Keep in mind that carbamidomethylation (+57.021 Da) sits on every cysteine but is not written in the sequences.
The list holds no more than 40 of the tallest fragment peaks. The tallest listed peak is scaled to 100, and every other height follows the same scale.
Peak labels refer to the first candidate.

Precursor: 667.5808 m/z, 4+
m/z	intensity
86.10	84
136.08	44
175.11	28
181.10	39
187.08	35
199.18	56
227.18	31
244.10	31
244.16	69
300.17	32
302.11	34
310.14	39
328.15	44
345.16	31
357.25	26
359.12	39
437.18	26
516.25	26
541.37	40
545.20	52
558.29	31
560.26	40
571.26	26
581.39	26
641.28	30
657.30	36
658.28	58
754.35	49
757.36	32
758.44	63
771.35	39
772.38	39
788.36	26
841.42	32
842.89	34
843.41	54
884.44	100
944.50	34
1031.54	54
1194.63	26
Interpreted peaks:
| m/z | ion |
|---|---|
| 884.44 | b7 |
| 86.10 | L/I immonium |
| 244.16 | y2 |
| 199.18 | a2 |
| 545.20 | int. WDEN |
| 754.35 | b6-NH3 |
| 136.08 | Y immonium |
| 328.15 | int. PTE |
| 541.37 | y5 |
| 359.12 | int. DEN |
| 310.14 | int. PTE-H2O |
| 771.35 | b6 |
| 944.50 | y9 |
| 842.89 | y15(2+) |
| 227.18 | b2 |
| 345.16 | int. CLA |
| 357.25 | y3 |
Plausible peptides:
1. IIWDENIVPTEYYSGEGCLALPK	90%
PTMs: only the fixed ones
Formula: C122H183N27O38S
Calculated mass: 2666.2938 Da
Precursor error: +0.1 ppm
Source protein: RNA helicase aquarius (AQR, O60306)
Position in protein: 432-454
Protein's organism: Homo sapiens
Neutral mass: 2666.294 Da

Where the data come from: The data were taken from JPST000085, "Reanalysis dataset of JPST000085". Taxonomy: Homo sapiens. Conditions of this sample: strain: 585A1 induced pluripotent stem cell line; material: cells. The proteins were cleaved with trypsin. Measured on TripleTOF 5600.